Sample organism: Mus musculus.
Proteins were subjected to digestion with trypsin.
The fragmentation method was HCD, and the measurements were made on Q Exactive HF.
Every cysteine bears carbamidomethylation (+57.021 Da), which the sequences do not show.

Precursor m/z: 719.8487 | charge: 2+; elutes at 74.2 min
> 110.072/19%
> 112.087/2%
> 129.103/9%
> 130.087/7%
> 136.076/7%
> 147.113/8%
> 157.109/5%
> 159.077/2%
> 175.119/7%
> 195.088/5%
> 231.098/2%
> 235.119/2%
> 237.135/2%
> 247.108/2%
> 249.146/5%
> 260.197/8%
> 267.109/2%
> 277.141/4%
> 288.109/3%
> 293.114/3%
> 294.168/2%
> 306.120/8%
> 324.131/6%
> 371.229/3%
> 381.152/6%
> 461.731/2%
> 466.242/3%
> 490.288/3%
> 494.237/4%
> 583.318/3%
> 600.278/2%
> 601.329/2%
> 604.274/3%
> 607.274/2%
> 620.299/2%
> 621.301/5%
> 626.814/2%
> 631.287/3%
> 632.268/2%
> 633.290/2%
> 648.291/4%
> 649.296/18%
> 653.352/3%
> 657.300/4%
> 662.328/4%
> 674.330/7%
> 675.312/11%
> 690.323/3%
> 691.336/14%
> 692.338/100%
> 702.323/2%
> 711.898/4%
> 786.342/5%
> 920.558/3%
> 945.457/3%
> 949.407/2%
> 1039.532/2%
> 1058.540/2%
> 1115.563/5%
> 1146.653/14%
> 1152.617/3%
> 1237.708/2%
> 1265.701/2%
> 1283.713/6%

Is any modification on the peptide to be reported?
No, none.

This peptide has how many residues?
Residue count: 12.

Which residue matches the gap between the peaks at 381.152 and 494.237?
Spacing 113.085 -> leucine or isoleucine (L/I), residue mass 113.084.

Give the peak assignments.
imm H at 110.07; y11++ at 691.34; y1-H2O at 129.10; y1 at 147.11; y2 at 260.20; b3-H2O at 306.12; imm Y at 136.08; y1-NH3 at 130.09; b3 at 324.13; b4 at 381.15; y9 at 1115.56; b7 at 786.34; b5 at 494.24; b6 at 657.30; y5 at 653.35; y7 at 945.46; y3-H2O at 371.23; a5 at 466.24; y4 at 490.29; y10++ at 626.81; b8 at 949.41; y8 at 1058.54; a2 at 159.08

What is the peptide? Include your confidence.
GEHGLYEYTELK (confidence 0.99)

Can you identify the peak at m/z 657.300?
m/z 657.300 is identified as b6, representing the first 6 residues (GEHGLY), charge 1+.